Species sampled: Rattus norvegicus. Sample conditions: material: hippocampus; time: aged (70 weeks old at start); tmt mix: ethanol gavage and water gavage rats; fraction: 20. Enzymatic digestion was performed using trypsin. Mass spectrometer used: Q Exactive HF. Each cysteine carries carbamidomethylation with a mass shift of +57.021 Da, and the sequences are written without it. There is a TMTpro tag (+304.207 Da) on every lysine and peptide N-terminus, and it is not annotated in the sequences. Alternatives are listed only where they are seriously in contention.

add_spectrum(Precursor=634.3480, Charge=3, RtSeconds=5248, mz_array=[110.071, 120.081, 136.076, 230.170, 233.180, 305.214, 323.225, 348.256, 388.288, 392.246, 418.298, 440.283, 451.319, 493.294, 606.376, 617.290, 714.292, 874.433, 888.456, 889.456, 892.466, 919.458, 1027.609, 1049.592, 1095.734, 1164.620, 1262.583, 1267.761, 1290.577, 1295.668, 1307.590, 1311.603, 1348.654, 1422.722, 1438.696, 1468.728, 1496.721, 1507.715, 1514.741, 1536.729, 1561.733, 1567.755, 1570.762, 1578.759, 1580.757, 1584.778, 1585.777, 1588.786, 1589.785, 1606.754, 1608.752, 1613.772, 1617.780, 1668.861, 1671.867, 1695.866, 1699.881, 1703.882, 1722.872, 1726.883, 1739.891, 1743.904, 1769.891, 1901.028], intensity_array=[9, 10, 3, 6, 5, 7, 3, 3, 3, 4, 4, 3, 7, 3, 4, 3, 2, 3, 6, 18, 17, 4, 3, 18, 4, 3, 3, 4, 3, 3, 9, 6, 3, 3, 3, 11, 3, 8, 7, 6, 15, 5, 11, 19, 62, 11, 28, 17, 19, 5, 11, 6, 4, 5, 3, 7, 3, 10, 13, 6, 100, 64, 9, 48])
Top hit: STLMDTLFNTK with a sodium ion in place of a proton (+21.982 Da) (unlocalised) - 40%; else something else - 60%
Observed mass: 1900.022 Da
Peak identities:
120.081 imm F
305.214 intact tag
392.246 b1
451.319 y1
493.294 b2
606.376 b3
874.433 b5
1027.609 y6
1164.620 y7
1295.668 y8
1901.028 parent